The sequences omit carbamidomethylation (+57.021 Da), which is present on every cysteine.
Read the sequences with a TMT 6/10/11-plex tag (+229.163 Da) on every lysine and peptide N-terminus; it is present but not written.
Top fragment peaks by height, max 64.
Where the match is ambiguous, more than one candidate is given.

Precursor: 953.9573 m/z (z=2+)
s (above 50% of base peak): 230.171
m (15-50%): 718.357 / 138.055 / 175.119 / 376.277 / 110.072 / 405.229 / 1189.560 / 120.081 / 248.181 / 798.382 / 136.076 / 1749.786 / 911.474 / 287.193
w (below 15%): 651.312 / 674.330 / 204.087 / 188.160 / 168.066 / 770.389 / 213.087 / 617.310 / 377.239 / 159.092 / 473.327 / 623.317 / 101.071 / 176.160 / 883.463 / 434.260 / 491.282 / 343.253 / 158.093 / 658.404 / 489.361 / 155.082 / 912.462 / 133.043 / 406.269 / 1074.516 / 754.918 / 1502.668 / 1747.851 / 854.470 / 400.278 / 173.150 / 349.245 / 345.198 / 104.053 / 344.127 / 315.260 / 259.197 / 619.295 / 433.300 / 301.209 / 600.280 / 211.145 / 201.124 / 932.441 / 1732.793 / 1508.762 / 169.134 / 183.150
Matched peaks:
mz,ion
175.119,y1 +R
405.229,y3 +MV
617.310,y5 +PD
718.357,y6 +T
287.193,b1 +G
434.260,b2 +F
491.282,b3 +G
651.312,b4 +C
798.382,b5 +F
911.474,b6 +L
1189.560,b8 +YD
1732.793,b13
158.093,y1-NH3
600.280,y5-NH3
259.197,a1
406.269,a2
623.317,a4
770.389,a5
344.127,int. PDM
104.053,M immonium
120.081,F immonium
133.043,C(cam) immonium
136.076,Y immonium
230.171,whole tag
Plausible peptides:
- GFGCFLYDTPDMVR (almost certain)
Modified residues: only the fixed ones | Precursor error: +2.3 ppm | Explained intensity: 54% | Taxon: Homo sapiens | Neutral mass: 1905.900 Da

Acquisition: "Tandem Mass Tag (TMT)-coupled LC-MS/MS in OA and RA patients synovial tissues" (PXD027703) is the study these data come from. Biological source: Homo sapiens. Sample conditions: run type: fraction series; material: synovial tissue; mixed groups: rheumatoid arthritis pools and osteoarthritis pools; extract: high pH reversed-phase peptide fraction. Proteins were digested with trypsin. For these measurements the instrument was Q Exactive and fragmentation was done by HCD.